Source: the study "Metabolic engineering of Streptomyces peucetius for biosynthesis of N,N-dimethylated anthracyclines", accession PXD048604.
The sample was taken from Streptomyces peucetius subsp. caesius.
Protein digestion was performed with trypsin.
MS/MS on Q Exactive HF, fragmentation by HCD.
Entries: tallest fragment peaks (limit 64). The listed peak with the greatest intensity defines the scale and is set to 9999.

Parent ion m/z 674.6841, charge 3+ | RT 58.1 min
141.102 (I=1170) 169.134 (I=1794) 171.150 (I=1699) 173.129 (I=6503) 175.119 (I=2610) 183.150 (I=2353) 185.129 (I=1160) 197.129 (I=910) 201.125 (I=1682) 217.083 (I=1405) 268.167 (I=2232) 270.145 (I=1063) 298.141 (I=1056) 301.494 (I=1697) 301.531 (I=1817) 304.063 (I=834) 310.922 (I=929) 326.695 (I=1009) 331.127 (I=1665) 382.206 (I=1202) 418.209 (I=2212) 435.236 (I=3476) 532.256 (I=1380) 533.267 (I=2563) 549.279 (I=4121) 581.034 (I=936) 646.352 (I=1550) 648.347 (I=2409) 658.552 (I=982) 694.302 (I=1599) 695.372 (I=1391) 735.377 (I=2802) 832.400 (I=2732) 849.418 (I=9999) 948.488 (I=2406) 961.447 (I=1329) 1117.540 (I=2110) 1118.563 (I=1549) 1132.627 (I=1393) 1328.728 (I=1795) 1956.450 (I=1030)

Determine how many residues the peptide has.
The peptide has 18 residues.

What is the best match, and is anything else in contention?
  SLSENYPVALVNSVNPYR	0.99

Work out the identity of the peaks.
169.134 internal PV-CO, 173.129 a2+, 175.119 y1+, 185.129 internal AL, 197.129 internal PV, 201.125 b2+, 217.083 internal SE, 268.167 internal PVA, 270.145 b3-H2O+, 331.127 internal SEN, 418.209 y3-NH3+, 435.236 y3+, 532.256 y4-NH3+, 549.279 y4+, 648.347 y5+, 694.302 b6+, 735.377 y6+, 832.400 y7-NH3+, 849.418 y7+, 948.488 y8+, 1132.627 y10+, 1328.728 y12+

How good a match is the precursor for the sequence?
With a calculated m/z of 674.6812, the error comes to +4.3 ppm.